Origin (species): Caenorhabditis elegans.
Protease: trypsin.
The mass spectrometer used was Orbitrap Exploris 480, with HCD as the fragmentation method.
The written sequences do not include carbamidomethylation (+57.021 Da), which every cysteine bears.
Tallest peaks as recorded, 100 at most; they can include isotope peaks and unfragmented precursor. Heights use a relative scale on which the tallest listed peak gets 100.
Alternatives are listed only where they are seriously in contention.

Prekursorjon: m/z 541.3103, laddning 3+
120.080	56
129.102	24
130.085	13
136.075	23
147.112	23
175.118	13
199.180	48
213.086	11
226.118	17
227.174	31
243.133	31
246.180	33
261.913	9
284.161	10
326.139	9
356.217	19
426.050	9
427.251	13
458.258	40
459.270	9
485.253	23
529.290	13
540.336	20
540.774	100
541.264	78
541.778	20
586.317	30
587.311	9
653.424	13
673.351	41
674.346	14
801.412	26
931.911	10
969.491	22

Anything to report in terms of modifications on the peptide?
No, there is none to report.

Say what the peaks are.
y1-H2O (129.102) | y1-NH3 (130.085) | y1 (147.112) | a2 (199.180) | int PD (213.086) | int PAG (226.118) | b2 (227.174) | int LE (243.133) | y2 (246.180) | int LLE (356.217) | int LELA (427.251) | y4 (458.258) | y11(2+) (485.253) | y5 (529.290) | y6 (586.317) | b6 (653.424) | y7 (673.351) | y9 (801.412) | y11 (969.491)

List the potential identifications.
{"LLLELAPAGASGAPDVK": "99%"}